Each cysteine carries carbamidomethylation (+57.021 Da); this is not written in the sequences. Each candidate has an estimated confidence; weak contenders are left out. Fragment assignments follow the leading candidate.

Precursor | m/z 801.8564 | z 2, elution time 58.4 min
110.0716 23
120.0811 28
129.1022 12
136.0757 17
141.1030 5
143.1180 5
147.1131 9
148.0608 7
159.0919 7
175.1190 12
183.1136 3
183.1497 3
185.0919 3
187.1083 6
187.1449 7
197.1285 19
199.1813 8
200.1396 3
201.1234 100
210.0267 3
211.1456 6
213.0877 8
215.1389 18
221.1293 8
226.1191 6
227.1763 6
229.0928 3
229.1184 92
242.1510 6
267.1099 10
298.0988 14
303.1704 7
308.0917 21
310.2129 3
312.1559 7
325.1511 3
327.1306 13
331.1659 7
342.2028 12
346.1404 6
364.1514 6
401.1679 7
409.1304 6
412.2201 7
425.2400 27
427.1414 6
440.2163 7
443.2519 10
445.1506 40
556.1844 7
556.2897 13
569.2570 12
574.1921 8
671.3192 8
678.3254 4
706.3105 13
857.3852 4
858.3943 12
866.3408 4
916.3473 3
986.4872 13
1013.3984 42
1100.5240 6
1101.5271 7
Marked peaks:
148.0608 y1
308.0917 y2
445.1506 y3
574.1921 y4
401.1679 y6^2
916.3473 y7
1013.3984 y8
229.1184 b2
342.2028 b3
443.2519 b4
427.1414 y3-H2O
556.1844 y4-H2O
425.2400 b4-H2O
201.1234 a2
185.0919 PD-CO internal
187.1449 LT-CO internal
197.1285 LT-H2O internal
199.1813 LL-CO internal
213.0877 PD internal
215.1389 LT internal
227.1763 LL internal
267.1099 EH internal
298.0988 HC internal
327.1306 PDN internal
440.2163 PDNI internal
569.2570 PDNIE internal
110.0716 immonium H
120.0811 immonium F
Likeliest peptide: DLLTFPDNIEHCE (99%)
Share of listed intensity explained: 69%
Bonds covered: 10 of 12
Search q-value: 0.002
Source protein: Structural maintenance of chromosomes flexible hinge domain-containing protein 1 (Smchd1, Q6P5D8)
Location: 1813-1825
Neutral mass: 1601.698 Da
Order not shown by the fragments: D1-L2, N8-I9

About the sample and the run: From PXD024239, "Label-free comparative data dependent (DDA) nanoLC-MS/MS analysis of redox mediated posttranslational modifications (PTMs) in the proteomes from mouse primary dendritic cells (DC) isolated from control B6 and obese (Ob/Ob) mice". Biological source: Mus musculus. Proteolysis was carried out with trypsin. Instrument of acquisition: Q Exactive HF.